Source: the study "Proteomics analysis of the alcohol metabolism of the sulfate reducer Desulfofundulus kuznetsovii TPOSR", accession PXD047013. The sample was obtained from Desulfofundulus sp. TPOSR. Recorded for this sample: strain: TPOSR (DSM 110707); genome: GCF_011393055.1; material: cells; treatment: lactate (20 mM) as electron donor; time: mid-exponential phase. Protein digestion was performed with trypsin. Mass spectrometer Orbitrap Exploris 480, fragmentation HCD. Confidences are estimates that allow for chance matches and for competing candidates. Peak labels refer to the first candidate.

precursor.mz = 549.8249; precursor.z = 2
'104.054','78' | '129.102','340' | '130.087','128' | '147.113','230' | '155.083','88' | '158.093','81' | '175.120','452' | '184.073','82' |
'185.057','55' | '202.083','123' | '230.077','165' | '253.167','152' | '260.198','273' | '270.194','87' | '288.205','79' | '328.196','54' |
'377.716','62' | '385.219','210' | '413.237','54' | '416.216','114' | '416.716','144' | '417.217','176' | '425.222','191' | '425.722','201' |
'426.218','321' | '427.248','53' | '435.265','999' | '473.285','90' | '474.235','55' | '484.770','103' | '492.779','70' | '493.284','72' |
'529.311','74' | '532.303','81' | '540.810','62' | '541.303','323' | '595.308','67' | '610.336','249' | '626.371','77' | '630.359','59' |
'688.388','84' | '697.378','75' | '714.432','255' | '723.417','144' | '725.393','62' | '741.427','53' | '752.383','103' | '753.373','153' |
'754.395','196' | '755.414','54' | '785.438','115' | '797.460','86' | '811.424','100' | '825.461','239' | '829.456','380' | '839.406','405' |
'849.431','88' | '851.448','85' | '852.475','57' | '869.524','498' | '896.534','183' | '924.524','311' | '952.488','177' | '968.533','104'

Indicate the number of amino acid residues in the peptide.
Residue count: 9.

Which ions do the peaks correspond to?
175.120 [y1], 473.285 [y4], 714.432 [y6], 829.456 [y7], 493.284 [y8^2+], 270.194 [b2], 385.219 [b3], 626.371 [b5], 377.716 [b6^2+], 825.461 [b7], 413.237 [b7^2+], 924.524 [b8], 158.093 [y1-NH3], 328.196 [y3-NH3], 968.533 [y8-NH3], 484.770 [y8-NH3^2+], 253.167 [b2-NH3], 896.534 [a8], 541.303 [precursor-NH3^2+]

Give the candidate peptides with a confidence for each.
LRDQLQAVR
Reliability: 99%
Other candidates: nothing close

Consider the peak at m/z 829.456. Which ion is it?
The ion y7 gives the peak at m/z 829.456; it corresponds to the last 7 residues (DQLQAVR), charge 1+.

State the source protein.
UvrABC system protein C (uvrC, A0A1M6C3B0, Desulfofundulus thermosubterraneus), residues 230 to 238.